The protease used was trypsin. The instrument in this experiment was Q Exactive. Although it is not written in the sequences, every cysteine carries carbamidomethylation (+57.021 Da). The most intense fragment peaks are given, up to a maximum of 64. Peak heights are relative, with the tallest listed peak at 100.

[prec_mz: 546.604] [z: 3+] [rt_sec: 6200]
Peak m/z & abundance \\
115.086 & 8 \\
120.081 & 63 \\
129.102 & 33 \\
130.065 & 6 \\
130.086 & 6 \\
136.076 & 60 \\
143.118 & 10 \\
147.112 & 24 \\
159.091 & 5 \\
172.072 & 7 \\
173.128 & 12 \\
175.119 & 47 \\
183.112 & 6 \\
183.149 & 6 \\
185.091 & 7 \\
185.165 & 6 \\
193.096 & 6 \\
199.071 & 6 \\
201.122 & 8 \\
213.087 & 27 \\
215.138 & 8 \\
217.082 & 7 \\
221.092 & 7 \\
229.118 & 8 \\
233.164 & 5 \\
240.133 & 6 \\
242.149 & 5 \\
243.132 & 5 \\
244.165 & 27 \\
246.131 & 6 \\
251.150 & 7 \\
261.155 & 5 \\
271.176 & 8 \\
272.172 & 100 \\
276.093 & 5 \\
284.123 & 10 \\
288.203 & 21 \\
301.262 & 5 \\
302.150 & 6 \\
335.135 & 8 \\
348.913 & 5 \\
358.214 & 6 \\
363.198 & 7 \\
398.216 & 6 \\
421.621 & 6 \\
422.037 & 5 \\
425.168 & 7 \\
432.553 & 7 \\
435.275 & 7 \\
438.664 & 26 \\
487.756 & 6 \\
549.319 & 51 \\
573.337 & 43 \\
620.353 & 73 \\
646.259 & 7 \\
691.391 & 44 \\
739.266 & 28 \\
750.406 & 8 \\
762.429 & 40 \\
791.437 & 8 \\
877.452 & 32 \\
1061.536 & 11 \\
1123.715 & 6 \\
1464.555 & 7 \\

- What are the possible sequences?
  NGYELSPDAAANFIR
Match confidence: 99%

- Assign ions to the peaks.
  [(620.353, "y(5)"), (120.081, "imm. F"), (136.076, "imm. Y"), (549.319, "y(4)"), (175.119, "y(1)"), (691.391, "y(6)"), (762.429, "y(7)"), (877.452, "y(8)"), (213.087, "internal PD"), (288.203, "y(2)"), (173.128, "internal LS-CO"), (1061.536, "y(10)"), (284.123, "internal PDA"), (215.138, "internal EL-CO"), (271.176, "y(2)-NH3"), (201.122, "internal LS"), (335.135, "b(3)"), (185.091, "internal SP"), (221.092, "internal GY"), (435.275, "y(3)"), (172.072, "b(2)"), (193.096, "internal GY-CO"), (487.756, "y(9)^2+"), (183.112, "internal LS-H2O"), (243.132, "internal EL")]

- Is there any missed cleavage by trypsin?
  No.